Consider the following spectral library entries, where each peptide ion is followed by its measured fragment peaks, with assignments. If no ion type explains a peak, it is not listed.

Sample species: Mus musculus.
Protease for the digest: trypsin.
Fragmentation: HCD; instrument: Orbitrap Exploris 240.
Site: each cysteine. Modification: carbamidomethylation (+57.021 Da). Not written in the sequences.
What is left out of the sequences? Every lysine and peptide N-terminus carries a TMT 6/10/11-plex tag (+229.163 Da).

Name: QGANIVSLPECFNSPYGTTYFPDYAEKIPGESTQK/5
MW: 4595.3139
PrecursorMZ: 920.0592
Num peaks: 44
120.079 23 immonium F
136.074 30 immonium Y
199.105 5 int PE-28
213.083 11 int PD
227.099 12 int PE
230.166 26 tag ion
318.140 5 int PYG
358.222 6 b1
376.144 5 int PDY
376.270 16 y1
387.127 17 int PEC
486.280 10 b3
488.261 8 y7^2+
504.327 10 y2
534.193 6 int PECF
600.321 92 b4
605.373 7 y3
648.234 8 int PECFN
685.407 14 a5
692.402 14 y4
713.402 61 b5
721.395 6 int YAEK
723.428 8 y9^2+
723.929 9 y9^2+ isotope
735.263 14 int PECFNS
787.947 9 y10^2+
812.468 34 b6
823.466 10 y11^2+
878.462 8 y6
881.489 47 b7-18
899.499 48 b7
904.997 16 y12^2+
905.497 20 y12^2+ isotope
933.472 23 int PDYAEK
957.506 5 y7-18
962.510 5 y13^2+
963.010 7 y13^2+ isotope
975.514 100 y7
994.571 23 b8-18
1011.034 56 y14^2+
1084.567 16 y15^2+
1088.597 11 y8
1166.100 5 y16^2+
1166.599 8 y16^2+ isotope
Match confidence: 99%

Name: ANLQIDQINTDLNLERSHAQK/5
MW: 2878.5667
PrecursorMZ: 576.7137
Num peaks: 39
110.070 14 immonium H
188.100 4 int NT-28
201.120 5 int ID-28
216.095 12 int NT
228.131 5 int NL
229.115 8 int ID
230.167 22 tag ion
244.089 31 int DQ
301.203 11 b1
357.172 10 int QID
376.270 22 y1
387.249 5 a2
415.244 100 b2
478.278 12 y6^2+
500.332 24 a3
504.327 12 y2
528.326 61 b3
542.798 12 y7^2+
585.641 6 y13^3+
599.339 19 y8^2+
628.388 13 a4
647.847 7 y9-17^2+
656.381 65 b4
704.388 5 y10-17^2+
712.421 5 y4
712.900 51 y10^2+
761.899 4 y11-17^2+
769.465 6 b5
770.413 36 y11^2+
799.451 8 y5
812.428 4 y12-17^2+
820.936 32 y12^2+
868.951 8 y13-18^2+
869.444 18 y13-17^2+
877.956 54 y13^2+
884.492 11 b6
925.985 6 y14-17^2+
934.498 16 y14^2+
1012.546 5 b7
Match confidence: 99%

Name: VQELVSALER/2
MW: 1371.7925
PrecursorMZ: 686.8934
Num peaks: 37
112.085 9 immonium R-17
158.090 11 y1-17
175.116 84 y1
215.135 10 int EL-28
230.166 100 tag ion
243.130 6 int EL
258.104 10 int QE
287.130 12 y2-17
301.239 33 a1
304.157 6 y2
329.233 35 b1
371.187 10 int QEL
400.213 12 y3-17
417.238 5 y3
457.290 24 b2
470.254 5 int QELV
488.274 7 y4
558.336 18 a3
575.305 13 y5
586.331 66 b3
671.417 7 a4
674.371 19 y6
677.887 14 precursor-18^2+
699.412 70 b4
770.486 5 a5
787.453 35 y7
798.478 40 b5
867.500 25 b6-18
885.510 36 b6
916.495 23 y8
928.550 6 a7
938.535 23 b7-18
956.545 28 b7
1026.541 10 y9-18
1027.524 11 y9-17
1044.550 68 y9
1069.628 12 b8
Match confidence: 99%